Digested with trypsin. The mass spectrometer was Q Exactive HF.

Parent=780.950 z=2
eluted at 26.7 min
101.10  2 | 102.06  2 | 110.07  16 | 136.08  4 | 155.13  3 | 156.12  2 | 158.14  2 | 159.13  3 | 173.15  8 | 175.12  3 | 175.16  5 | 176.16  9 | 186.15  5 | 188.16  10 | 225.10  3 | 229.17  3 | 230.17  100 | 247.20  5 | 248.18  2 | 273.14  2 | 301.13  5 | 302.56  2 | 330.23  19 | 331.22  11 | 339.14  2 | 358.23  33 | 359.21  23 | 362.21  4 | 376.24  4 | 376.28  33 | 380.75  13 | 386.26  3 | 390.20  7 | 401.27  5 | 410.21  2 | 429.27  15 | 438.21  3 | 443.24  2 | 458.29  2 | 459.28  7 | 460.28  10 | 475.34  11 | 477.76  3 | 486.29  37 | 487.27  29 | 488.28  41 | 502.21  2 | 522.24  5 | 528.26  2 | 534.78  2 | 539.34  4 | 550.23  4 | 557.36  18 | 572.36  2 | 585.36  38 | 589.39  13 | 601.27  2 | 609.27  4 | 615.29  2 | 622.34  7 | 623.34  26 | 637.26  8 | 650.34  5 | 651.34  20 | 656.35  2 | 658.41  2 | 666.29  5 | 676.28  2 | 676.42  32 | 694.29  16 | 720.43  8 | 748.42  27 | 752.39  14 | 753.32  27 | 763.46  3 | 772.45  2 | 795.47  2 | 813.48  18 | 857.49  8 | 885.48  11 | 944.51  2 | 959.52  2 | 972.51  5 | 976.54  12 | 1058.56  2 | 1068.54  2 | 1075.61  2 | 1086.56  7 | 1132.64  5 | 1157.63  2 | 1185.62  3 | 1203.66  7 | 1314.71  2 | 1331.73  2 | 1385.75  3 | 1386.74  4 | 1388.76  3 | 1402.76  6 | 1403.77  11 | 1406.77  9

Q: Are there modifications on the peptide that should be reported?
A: The answer is yes: a TMT 6/10/11-plex tag on the N-terminus and a TMT 6/10/11-plex tag on K10.

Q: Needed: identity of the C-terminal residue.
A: Lysine (K).

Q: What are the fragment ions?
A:
ion	m/z
y1	376.28
y2	475.34
y3	589.39
y4	676.42
y5	813.48
y6	976.54
y7	1075.61
y8	1132.64
y9	1203.66
b1	358.23
b2	429.27
b3	486.29
b4	585.36
b5	748.42
b6	885.48
b6²⁺	443.24
b7	972.51
b8	1086.56
b9	1185.62
y3-NH3	572.36
y4-H2O	658.41
y5-H2O	795.47
y6-NH3	959.52
b7-H2O²⁺	477.76
b8-H2O	1068.54
b8-H2O²⁺	534.78
a1	330.23
a2	401.27
a3	458.29
a4	557.36
a5	720.43
a6	857.49
a7	944.51
a8	1058.56
a9	1157.63
int. HSN	339.14
int. HSNV	438.21
int. YHSN	502.21
imm. H	110.07
imm. Y	136.08
cleaved tag	230.17

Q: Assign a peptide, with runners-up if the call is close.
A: [TMT6plex]-QAGVYHSNVK[TMT6plex] 99%